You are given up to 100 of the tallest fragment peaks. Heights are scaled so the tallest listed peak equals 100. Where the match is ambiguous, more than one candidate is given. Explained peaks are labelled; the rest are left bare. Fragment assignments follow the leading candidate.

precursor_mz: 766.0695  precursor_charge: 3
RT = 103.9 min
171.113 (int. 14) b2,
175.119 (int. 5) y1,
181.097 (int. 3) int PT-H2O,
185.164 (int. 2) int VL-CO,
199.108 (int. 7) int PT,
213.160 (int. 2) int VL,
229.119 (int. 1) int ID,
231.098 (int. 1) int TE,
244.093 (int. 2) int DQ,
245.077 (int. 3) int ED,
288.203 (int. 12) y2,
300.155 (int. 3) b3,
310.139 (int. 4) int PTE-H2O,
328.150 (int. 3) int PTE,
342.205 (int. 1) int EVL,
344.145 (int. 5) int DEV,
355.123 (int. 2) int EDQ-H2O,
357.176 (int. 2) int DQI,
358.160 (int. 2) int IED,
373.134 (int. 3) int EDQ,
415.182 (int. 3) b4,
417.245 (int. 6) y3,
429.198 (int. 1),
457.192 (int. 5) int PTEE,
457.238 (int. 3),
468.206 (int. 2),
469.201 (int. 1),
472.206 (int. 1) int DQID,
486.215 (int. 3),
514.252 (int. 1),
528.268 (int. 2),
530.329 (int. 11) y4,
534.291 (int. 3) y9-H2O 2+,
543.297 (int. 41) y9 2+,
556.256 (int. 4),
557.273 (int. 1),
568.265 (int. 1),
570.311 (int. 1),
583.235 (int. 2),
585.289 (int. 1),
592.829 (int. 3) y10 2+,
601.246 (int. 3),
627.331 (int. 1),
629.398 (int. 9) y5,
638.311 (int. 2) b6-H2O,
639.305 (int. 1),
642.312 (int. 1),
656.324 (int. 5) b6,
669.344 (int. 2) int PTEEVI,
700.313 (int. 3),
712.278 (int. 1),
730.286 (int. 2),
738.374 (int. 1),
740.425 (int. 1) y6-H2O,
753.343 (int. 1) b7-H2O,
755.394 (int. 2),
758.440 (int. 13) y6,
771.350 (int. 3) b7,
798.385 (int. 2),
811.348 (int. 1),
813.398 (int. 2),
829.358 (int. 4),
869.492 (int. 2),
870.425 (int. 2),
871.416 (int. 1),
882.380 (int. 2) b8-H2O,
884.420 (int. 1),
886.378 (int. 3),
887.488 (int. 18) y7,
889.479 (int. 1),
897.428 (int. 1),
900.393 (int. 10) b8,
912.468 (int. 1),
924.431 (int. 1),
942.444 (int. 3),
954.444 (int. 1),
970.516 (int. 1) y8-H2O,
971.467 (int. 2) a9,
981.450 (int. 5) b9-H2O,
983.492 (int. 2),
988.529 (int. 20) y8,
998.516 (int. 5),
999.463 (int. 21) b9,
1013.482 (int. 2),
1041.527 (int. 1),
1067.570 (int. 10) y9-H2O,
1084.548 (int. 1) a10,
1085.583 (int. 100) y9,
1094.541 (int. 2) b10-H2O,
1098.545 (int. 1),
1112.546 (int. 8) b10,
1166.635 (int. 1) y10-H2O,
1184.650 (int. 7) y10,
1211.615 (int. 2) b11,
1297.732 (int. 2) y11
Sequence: GIEDQIDEVLVPTEEVIEIR
Reliability: secure, 99%
Mods: none
Theoretical neutral mass: 2295.1846 Da
Precursor mass error: +0.9 ppm
Species: Paracoccus denitrificans
Observed mass: 2295.187 Da
Residues the ladder does not order: G1-I2, Q5-I6

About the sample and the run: The sample was taken from Paracoccus denitrificans SD1. Proteins were proteolysed with trypsin. Acquired on Orbitrap Exploris 480 with HCD.